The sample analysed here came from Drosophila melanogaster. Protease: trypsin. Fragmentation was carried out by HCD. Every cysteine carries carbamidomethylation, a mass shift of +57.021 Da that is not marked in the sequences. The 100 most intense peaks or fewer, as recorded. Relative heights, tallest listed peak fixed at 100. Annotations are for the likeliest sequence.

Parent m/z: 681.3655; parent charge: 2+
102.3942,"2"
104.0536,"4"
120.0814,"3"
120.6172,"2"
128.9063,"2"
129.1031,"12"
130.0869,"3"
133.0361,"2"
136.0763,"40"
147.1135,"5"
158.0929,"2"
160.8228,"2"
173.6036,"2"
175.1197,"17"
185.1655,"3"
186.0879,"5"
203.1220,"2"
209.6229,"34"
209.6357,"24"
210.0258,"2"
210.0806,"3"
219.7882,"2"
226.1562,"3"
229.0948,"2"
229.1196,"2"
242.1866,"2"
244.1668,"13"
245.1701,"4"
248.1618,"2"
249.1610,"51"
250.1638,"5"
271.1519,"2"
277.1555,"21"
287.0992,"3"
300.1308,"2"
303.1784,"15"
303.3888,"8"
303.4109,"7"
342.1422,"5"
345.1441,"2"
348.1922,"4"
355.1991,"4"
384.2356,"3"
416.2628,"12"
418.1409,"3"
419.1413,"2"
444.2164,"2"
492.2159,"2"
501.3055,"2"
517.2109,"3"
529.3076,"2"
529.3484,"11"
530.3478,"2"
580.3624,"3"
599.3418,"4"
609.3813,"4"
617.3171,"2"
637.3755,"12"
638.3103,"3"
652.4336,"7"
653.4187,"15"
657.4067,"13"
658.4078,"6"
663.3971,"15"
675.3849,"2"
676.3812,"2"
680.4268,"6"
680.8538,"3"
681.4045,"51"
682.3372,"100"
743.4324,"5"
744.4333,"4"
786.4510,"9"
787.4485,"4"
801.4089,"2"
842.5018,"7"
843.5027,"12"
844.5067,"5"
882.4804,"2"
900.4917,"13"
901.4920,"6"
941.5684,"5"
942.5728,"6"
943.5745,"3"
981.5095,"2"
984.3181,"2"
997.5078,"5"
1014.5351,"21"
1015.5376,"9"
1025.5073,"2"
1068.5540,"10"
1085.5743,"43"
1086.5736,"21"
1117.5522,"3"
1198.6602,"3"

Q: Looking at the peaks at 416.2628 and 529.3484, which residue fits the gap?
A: That is a gap of 113.0856, so it matches leucine or isoleucine (L/I) (residue mass 113.0841).

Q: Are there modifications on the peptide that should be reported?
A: No.

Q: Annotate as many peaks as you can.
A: y1 +R at 175.12 | y2 +Q at 303.18 | y3 +I at 416.26 | y4 +L at 529.35 | y5 +Q at 657.41 | y6 +E at 786.45 | y7 +N at 900.49 | y8 +N at 1014.54 | y9 +A at 1085.57 | y10 +L at 1198.66 | b2 +YL at 277.16 | b3 +A at 348.19 | y1-NH3 at 158.09 | y7-H2O at 882.48 | y8-NH3 at 997.51 | y9-NH3 at 1068.55 | a2 at 249.16 | internal AN at 186.09 | internal NN at 229.09 | internal ANN at 300.13 | Imm-Y at 136.08 | a2 isotope at 250.16 | y4 isotope at 530.35 | y5 isotope at 658.41 | y6 isotope at 787.45 | y7 isotope at 901.49 | y8 isotope at 1015.54 | y9 isotope at 1086.57

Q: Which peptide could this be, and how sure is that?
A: YLANNEQLIQR, 99%

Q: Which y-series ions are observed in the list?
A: y1, y2, y3, y4, y5, y6, y7, y8, y9 and y10.

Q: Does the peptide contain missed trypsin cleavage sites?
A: None present.

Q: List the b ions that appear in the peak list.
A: b2 and b3.